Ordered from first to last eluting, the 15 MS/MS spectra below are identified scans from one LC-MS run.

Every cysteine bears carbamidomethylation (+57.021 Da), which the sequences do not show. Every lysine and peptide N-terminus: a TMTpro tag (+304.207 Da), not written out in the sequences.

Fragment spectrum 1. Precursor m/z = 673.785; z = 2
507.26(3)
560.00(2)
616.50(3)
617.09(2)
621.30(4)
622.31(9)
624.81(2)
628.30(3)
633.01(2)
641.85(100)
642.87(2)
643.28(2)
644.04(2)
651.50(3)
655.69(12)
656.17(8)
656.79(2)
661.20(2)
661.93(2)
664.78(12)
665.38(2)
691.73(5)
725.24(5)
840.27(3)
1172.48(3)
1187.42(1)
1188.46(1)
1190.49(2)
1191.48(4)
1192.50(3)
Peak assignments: b(2) = 507.26, b(3) = 622.31, precursor-H2O²⁺ = 664.78, y(5) = 725.24, y(6) = 840.27, b(7) = 1172.48
ID: SDDCQM[Oxidation]DR
Estimated confidence: 90%

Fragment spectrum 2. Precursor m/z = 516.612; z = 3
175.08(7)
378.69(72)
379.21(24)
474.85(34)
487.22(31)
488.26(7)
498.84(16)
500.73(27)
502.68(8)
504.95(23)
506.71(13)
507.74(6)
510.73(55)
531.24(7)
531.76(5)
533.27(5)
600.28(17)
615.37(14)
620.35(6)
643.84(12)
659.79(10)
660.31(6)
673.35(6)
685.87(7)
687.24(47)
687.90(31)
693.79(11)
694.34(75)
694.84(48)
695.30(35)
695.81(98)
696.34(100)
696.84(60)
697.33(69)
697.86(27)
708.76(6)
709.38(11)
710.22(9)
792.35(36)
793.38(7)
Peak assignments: y(1) = 175.08, y(7)²⁺ = 378.69, b(8)²⁺ = 474.85, y(5) = 487.22, y(5) M+1 = 488.26, precursor-H2O³⁺ = 510.73, b(9)²⁺ = 531.24, b(4) = 533.27, y(6) = 600.28, b(11)²⁺ = 615.37, b(5) = 620.35, b(12)²⁺ = 643.84, b(13)²⁺ = 687.24, b(7) = 792.35, b(7) M+1 = 793.38
ID: GGGGSGDRLPAGSR
Estimated confidence: 99%

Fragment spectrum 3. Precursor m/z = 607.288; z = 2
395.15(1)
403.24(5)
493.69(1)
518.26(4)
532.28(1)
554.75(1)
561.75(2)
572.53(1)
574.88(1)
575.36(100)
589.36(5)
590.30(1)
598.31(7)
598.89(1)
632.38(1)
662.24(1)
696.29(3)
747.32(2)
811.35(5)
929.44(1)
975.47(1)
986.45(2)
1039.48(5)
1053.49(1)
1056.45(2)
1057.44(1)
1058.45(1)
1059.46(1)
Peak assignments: y(3) = 403.24, y(4) = 518.26, precursor-H2O²⁺ = 598.31, b(3) = 696.29, b(4) = 811.35, b(6) = 1039.48
ID: M[Oxidation]EDDLDR
Estimated confidence: 90%

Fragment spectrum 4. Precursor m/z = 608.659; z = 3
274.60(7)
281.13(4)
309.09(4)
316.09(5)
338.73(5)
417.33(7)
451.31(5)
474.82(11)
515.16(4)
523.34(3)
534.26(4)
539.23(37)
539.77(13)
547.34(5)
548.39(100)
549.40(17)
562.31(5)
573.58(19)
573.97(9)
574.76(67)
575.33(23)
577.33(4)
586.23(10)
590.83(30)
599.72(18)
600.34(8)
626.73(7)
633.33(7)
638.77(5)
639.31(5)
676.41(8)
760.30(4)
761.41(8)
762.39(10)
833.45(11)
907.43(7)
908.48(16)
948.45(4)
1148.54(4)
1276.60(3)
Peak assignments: y(2)²⁺ = 274.60, y(3)²⁺ = 338.73, b(6)²⁺ = 417.33, y(1) = 451.31, b(7)²⁺ = 474.82, a(3) = 534.26, b(8)²⁺ = 539.23, y(2) = 548.39, y(2) M+1 = 549.40, b(3) = 562.31, b(9)²⁺ = 574.76, b(4) = 633.33, b(10)²⁺ = 638.77, y(3) = 676.41, b(5) = 762.39, b(6) = 833.45, b(7) = 948.45, b(9) = 1148.54, b(10) = 1276.60
ID: DAAAEADEAQPK
Estimated confidence: 99%

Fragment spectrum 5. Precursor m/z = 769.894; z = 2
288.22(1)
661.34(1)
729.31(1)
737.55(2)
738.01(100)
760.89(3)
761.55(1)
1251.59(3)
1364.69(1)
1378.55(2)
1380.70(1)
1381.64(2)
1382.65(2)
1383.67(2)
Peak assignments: y(2) = 288.22, b(4) = 661.34, precursor-H2O²⁺ = 760.89, b(9) = 1251.59, b(10) = 1364.69
ID: GLGEM[Oxidation]NAEELR
Estimated confidence: 90%

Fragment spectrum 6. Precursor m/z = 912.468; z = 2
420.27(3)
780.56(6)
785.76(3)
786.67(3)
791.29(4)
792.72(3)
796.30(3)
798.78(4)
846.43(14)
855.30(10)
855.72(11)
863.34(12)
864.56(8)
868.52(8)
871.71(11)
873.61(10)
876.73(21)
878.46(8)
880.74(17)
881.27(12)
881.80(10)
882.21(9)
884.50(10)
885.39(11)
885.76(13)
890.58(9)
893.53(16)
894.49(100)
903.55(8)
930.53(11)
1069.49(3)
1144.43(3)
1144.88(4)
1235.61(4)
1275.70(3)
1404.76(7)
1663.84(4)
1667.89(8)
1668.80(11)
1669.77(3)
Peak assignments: b(1) = 420.27, y(7) = 846.43, precursor-H2O²⁺ = 903.55, b(9) = 1235.61, y(12) = 1275.70, y(13) = 1404.76
ID: DESGLTAQETEALR
Estimated confidence: 90%

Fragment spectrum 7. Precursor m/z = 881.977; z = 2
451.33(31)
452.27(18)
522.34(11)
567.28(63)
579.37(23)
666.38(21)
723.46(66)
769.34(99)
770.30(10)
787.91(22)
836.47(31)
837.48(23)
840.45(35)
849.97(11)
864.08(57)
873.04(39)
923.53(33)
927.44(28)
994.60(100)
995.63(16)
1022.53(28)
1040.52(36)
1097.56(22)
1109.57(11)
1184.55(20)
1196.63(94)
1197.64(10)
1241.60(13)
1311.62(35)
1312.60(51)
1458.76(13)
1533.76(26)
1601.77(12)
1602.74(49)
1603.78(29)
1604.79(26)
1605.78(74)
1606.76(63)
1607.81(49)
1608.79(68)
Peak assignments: y(1) = 451.33, b(1) = 452.27, y(2) = 522.34, b(2) = 567.28, y(3) = 579.37, y(4) = 666.38, y(5) = 723.46, b(4) = 769.34, b(4) M+1 = 770.30, y(6) = 836.47, b(5) = 840.45, precursor-H2O²⁺ = 873.04, y(7) = 923.53, b(6) = 927.44, y(8) = 994.60, y(8) M+1 = 995.63, b(7)-H2O = 1022.53, b(7) = 1040.52, b(8) = 1097.56, y(9) = 1109.57, b(9) = 1184.55, y(10) = 1196.63, y(10) M+1 = 1197.64, b(10) = 1241.60, y(11) = 1311.62, b(11) = 1312.60
ID: FDSDASLGSGAK
Estimated confidence: 99%

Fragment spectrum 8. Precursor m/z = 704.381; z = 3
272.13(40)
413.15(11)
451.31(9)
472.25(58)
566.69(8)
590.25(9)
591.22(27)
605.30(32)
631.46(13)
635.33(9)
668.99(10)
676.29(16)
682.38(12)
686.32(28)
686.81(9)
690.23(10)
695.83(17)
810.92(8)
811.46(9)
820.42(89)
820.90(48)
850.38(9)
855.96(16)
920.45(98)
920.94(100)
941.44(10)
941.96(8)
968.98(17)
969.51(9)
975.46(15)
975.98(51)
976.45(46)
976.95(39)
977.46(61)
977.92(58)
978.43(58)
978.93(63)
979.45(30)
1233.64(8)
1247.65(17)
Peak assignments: y(2) = 272.13, y(4) = 472.25, y(7)²⁺ = 566.69, y(8)²⁺ = 631.46, y(9)-H2O²⁺ = 686.81, y(9)²⁺ = 695.83, y(11)²⁺ = 810.92, b(8)²⁺ = 820.42, b(4) = 850.38, b(9)²⁺ = 855.96, b(10)²⁺ = 920.94, b(11)²⁺ = 968.98
ID: WTEEEIKDAEPR
Estimated confidence: 99%

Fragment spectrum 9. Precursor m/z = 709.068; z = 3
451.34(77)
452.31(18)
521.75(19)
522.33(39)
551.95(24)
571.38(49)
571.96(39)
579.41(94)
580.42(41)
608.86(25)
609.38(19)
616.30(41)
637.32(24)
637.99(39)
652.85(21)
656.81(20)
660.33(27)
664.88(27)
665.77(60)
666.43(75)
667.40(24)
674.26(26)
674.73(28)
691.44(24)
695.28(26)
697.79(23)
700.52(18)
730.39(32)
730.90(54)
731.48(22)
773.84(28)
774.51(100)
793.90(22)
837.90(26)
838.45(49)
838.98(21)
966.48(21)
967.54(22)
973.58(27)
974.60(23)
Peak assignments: y(1) = 451.34, y(1) M+1 = 452.31, y(2) = 522.33, b(10)-H2O²⁺ = 571.38, y(3) = 579.41, b(11)²⁺ = 608.86, b(12)²⁺ = 637.32, y(4) = 666.43, y(4) M+1 = 667.40, b(13)²⁺ = 730.39, b(14)²⁺ = 773.84, b(16)²⁺ or y(15)-H2O²⁺ = 837.90, y(7) = 966.48, b(8) = 973.58
ID: GAGGDIVVSVGGWSGAK
Estimated confidence: 90%

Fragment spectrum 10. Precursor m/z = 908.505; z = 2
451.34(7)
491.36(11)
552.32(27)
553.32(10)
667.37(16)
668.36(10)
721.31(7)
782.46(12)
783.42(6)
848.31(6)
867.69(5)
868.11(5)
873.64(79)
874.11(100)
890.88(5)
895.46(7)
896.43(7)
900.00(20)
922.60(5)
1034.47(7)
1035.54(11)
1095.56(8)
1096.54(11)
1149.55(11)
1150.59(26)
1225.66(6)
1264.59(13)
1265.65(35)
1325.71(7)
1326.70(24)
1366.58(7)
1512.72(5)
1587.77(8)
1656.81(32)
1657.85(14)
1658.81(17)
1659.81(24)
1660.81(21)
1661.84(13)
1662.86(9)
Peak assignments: y(1) = 451.34, b(1) = 491.36, y(2) = 552.32, y(2) M+1 = 553.32, y(3) = 667.37, b(3) = 721.31, y(4) = 782.46, y(4) M+1 = 783.42, y(5) = 895.46, b(6) = 1034.47, y(7) = 1095.56, b(7) = 1149.55, b(8) = 1264.59, y(9) = 1325.71
ID: WTESLLDDTK
Estimated confidence: 99%

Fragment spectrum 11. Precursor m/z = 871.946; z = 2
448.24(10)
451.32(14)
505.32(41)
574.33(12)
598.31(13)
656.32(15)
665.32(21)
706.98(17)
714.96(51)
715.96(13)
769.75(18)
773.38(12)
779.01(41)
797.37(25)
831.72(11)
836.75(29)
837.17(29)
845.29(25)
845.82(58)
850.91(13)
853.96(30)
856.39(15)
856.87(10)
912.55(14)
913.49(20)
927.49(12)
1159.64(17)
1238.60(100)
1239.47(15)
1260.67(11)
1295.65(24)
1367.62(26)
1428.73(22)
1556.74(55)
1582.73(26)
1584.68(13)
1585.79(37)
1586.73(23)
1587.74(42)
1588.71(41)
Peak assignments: y(3) = 448.24, b(2) = 505.32, a(3) = 574.33, b(5) = 773.38, y(10) = 1238.60, y(10) M+1 = 1239.47, b(9) = 1295.65, y(11) = 1367.62
ID: AEPGNVFFEWSR
Estimated confidence: 90%

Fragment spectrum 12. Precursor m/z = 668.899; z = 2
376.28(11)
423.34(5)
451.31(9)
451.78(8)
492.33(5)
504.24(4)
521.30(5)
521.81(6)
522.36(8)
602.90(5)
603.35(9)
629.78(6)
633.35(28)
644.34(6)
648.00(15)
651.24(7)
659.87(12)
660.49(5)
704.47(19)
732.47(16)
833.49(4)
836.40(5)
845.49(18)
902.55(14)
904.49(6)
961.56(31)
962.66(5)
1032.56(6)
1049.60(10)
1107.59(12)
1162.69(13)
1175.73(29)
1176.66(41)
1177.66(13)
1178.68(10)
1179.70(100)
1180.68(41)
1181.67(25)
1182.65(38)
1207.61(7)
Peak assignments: b(1) = 376.28, y(4) = 492.33, b(3) = 504.24, b(4) = 633.35, precursor-H2O²⁺ = 659.87, y(6) = 704.47, b(5) = 732.47, y(7) = 833.49, b(6) = 845.49, b(7) = 902.55, y(8) = 904.49, y(9) = 961.56, y(9) M+1 = 962.66, b(8)-NH3 = 1032.56, b(8) = 1049.60, b(9) = 1162.69
ID: AGAEVLGFLR
Estimated confidence: 99%

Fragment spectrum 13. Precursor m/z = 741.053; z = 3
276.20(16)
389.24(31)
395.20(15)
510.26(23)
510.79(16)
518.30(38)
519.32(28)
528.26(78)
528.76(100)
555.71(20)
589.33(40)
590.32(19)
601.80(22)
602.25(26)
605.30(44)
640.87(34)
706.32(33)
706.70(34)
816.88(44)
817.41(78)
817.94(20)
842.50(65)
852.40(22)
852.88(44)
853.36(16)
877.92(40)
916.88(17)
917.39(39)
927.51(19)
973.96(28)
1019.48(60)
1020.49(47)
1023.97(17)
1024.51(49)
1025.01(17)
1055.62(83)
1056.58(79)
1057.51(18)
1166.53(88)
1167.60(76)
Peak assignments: y(2) = 276.20, y(3) = 389.24, b(5)²⁺ = 395.20, b(7)²⁺ = 510.26, y(4) = 518.30, y(9)²⁺ = 528.76, y(5) = 589.33, y(5) M+1 = 590.32, y(10)²⁺ = 602.25, b(12)²⁺ = 817.41, b(13)²⁺ = 852.88, b(14)²⁺ = 917.39, b(15)²⁺ = 973.96, b(7) = 1019.48, b(7) M+1 = 1020.49, b(16)²⁺ = 1024.51, y(9) = 1055.62, b(8) = 1166.53, b(8) M+1 = 1167.60
ID: LNEGADDFPQQLAELTR
Estimated confidence: 90%

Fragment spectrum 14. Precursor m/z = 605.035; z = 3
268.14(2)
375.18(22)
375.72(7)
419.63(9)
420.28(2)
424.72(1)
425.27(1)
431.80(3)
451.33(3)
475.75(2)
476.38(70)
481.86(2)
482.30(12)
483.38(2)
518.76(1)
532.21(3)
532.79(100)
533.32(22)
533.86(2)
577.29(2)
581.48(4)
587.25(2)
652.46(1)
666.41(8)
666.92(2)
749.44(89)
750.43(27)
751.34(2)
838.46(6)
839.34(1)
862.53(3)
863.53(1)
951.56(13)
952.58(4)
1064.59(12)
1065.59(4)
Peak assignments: y(7)²⁺ = 375.18, b(5)²⁺ = 419.63, y(8)²⁺ = 431.80, b(6)²⁺ = 476.38, y(4) = 482.30, y(4) M+1 = 483.38, b(7)²⁺ = 532.79, b(10)²⁺ = 666.41, y(7) = 749.44, y(7) M+1 = 750.43, b(5) = 838.46, b(5) M+1 = 839.34, y(8) = 862.53, y(8) M+1 = 863.53, b(6) = 951.56, b(6) M+1 = 952.58, b(7) = 1064.59, b(7) M+1 = 1065.59
ID: GYELALIPAVPLPR
Estimated confidence: 90%

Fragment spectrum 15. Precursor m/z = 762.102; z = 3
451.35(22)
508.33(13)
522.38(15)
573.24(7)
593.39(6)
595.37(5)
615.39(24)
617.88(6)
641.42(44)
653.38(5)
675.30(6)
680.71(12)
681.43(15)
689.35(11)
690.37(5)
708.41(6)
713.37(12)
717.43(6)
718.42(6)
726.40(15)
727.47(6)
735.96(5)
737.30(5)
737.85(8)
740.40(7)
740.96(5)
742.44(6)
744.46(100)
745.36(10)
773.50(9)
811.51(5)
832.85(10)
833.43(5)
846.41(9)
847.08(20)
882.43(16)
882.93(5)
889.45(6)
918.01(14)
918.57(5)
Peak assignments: y(1) = 451.35, y(2) = 522.38, y(3) = 593.39, b(10)²⁺ = 680.71, y(5) = 811.51, b(13)²⁺ = 846.41, b(14)²⁺ = 882.43
ID: EGPVAVFEQVLAM[Oxidation]AAK
Estimated confidence: 90%

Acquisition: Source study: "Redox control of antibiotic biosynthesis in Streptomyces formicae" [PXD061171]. The biological source of the sample is Streptomyces formicae. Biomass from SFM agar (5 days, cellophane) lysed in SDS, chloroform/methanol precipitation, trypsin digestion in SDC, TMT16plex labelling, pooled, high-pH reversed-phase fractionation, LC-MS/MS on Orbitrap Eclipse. Recorded for this sample: material: whole-cell biomass; medium: SFM agar; time: 5 days growth. The protease here was trypsin. The mass spectrometer used was Orbitrap Eclipse, with CID as the fragmentation method. Fragment tolerance: 0.5 m/z.